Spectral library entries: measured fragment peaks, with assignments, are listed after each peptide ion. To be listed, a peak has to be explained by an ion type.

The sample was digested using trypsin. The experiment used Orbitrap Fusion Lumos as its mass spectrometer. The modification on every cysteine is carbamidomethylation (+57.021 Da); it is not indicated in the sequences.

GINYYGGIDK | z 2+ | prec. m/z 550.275
Mz 129.102 Int 75 (y1-H2O)
Mz 130.086 Int 32 (y1-NH3)
Mz 136.076 Int 119 (Imm-Y)
Mz 143.118 Int 1000 (a2)
Mz 147.113 Int 88 (y1)
Mz 171.113 Int 281 (b2)
Mz 200.139 Int 13 (internal IN-CO)
Mz 221.092 Int 17 (internal YG)
Mz 228.134 Int 46 (internal IN)
Mz 229.119 Int 13 (internal ID)
Mz 244.129 Int 40 (y2-H2O)
Mz 250.119 Int 280 (internal NY-CO)
Mz 262.140 Int 258 (y2)
Mz 278.114 Int 152 (internal NY)
Mz 285.156 Int 193 (b3)
Mz 299.139 Int 36 (internal YY-CO)
Mz 327.134 Int 18 (internal YY)
Mz 343.161 Int 63 (internal GGID)
Mz 375.224 Int 74 (y3)
Mz 391.198 Int 31 (internal INY)
Mz 408.202 Int 13 (y7 2+)
Mz 432.246 Int 141 (y4)
Mz 441.177 Int 96 (internal NYY)
Mz 456.712 Int 13 (y8-NH3 2+)
Mz 471.257 Int 16 (y5-H2O)
Mz 489.267 Int 670 (y5)
Mz 498.199 Int 16 (internal NYYG)
Mz 554.262 Int 11 (internal INYY)
Mz 634.319 Int 27 (y6-H2O)
Mz 640.307 Int 45 (a6)
Mz 651.284 Int 22 (b6-NH3)
Mz 652.330 Int 910 (y6)
Mz 668.304 Int 18 (b6)
Mz 707.314 Int 11 (b7-H2O)
Mz 797.387 Int 12 (y7-H2O)
Mz 815.394 Int 551 (y7)
Mz 911.420 Int 19 (y8-H2O)
Mz 912.410 Int 334 (y8-NH3)
Mz 929.436 Int 974 (y8)
Mz 1099.538 Int 125 (precursor)
P(correct): 99%